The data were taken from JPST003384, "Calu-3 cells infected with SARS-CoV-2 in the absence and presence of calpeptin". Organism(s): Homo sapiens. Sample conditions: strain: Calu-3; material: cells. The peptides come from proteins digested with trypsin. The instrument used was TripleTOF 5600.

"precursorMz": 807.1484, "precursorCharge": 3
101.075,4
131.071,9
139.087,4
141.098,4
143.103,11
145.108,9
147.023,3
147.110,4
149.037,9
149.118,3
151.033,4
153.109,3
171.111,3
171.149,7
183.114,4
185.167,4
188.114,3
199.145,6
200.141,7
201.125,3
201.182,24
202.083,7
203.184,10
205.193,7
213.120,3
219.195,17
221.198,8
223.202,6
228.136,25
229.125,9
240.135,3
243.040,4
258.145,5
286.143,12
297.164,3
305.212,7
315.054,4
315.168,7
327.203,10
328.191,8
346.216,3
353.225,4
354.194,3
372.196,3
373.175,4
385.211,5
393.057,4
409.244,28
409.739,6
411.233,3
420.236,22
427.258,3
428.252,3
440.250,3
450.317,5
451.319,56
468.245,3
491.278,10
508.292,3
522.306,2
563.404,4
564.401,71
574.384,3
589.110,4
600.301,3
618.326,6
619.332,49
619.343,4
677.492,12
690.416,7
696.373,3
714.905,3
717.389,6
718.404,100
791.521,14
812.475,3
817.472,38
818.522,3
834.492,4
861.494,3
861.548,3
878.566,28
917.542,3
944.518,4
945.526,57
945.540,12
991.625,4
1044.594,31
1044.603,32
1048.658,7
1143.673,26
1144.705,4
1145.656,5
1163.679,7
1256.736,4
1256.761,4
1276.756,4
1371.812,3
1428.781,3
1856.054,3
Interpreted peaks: 451.32 y1 +K(itraq8), 564.40 y2 +L, 677.49 y3 +I, 791.52 y4 +N, 878.57 y5 +S, 1048.66 y7 +GL, 1163.68 y8 +D, 1276.76 y9 +L, 420.24 b1 +(itraq8)-D, 491.28 b2 +A, 619.33 b3 +Q, 718.40 b4 +V, 817.47 b5 +V, 945.53 b6 +Q, 1044.60 b7 +V, 1143.67 b8 +V, 1256.76 b9 +L, 1428.78 b11 +DG, 1856.05 b15, 861.55 y5-NH3, 917.54 a6, 171.11 internal-GL, 171.15 internal-VV-CO, 183.11 internal-LS-H2O, 199.15 internal-VV, 200.14 internal-QV-CO, 201.13 internal-LS, 202.08 internal-SN, 228.14 internal-QV, 240.14 internal-GLS-H2O, 258.15 internal-GLS, 315.17 internal-LSN, 327.20 internal-QVV, 385.21 internal-VLDG, 427.26 internal-VVLD, 428.25 internal-LSNI, 305.21 whole tag
Best candidate: (itraq8)-DAQVVQVVLDGLSNILK(itraq8) [very high]
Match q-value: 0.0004 | Observed mass: 2418.423 Da